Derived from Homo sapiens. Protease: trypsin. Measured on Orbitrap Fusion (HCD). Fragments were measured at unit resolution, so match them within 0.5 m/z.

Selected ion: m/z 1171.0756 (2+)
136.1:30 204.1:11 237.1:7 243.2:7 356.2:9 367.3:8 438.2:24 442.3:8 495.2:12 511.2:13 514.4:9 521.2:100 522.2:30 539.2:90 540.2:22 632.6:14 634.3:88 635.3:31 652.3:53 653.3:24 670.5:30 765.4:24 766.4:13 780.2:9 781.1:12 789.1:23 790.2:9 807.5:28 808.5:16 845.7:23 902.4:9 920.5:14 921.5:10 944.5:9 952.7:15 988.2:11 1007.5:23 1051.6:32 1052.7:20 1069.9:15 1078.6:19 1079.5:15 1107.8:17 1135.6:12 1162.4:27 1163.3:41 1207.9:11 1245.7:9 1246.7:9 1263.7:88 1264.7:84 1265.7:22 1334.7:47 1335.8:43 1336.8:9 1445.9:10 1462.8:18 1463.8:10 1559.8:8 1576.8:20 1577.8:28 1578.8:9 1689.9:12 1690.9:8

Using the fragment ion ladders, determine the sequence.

At charge 2+, a precursor m/z of 1171.0756 gives a neutral mass of 2340.137 Da.

The y-ion series, read from the C-terminus, with a start of 19.018 (water plus a proton):
y2 204.1: +185.1 = a gap consistent with A + N, or G + K/Q
y3 367.3: +163.2 = Y
y4 514.4: +147.1 = F
y5 670.5: +156.1 = R
y6 807.5: +137.0 = H
y7 920.5: +113.0 = L/I
y8 1051.6: +131.1 = M
y10 1263.7: +212.1 = a gap consistent with D + P, or L/I + V
y11 1334.7: +71.0 = A
y12 1462.8: +128.1 = K/Q
y13 1576.8: +114.0 = N
y14 1689.9: +113.1 = L/I
Step from the last y ion to MH+: 651.2 = residues not identified by this step

For the b series, read from the N-terminus and start from a proton (1.007):
b(n) 438.2: +437.2 = residues not identified by this step
b(n) 539.2: +101.0 = T
b(n) 652.3: +113.1 = L/I
b(n) 765.4: +113.1 = L/I
b(n) 1007.5: +242.1 = a gap consistent with E + L/I, or K/Q + N
b(n) 1078.6: +71.1 = A

Sequence with mass gaps: [437.2 Da]TLLN(K/Q)A[212.1 Da]MLHRFY[185.1 Da]. Read L as L or I.

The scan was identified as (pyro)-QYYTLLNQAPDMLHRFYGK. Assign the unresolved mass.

437.2: (pyro)-QYY, 437.159 by calculation
212.1: PD, 212.080 by calculation
185.1: GK, 185.116 by calculation
Whole peptide: calculated 2340.136 Da, measured 2340.137.

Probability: 99%
Peak annotations:
521.2: b4-18
539.2: b4
1263.7: y10
634.3: b5-18
1264.7: y10 isotope
652.3: b5
1334.7: y11
1335.8: y11 isotope
1051.6: y8
635.3: b5-18 isotope
136.1: imm Y
670.5: y5
807.5: y6
1162.4: parent-18^2+
438.2: b3
765.4: b6
653.3: b5 isotope
789.1: y13^2+
1007.5: b8
845.7: y14^2+
540.2: b4 isotope
1576.8: y13
1052.7: y8 isotope
1078.6: b9
1462.8: y12
808.5: y6 isotope
1079.5: b9 isotope
952.7: y16^2+
920.5: y7
632.6: y10^2+
766.4: b6 isotope
511.2: a4
1689.9: y14
988.2: b16^2+
204.1: y2
1463.8: y12 isotope
921.5: y7 isotope
514.4: y4
1245.7: y10-18
1559.8: y13-17
1690.9: y14 isotope
367.3: y3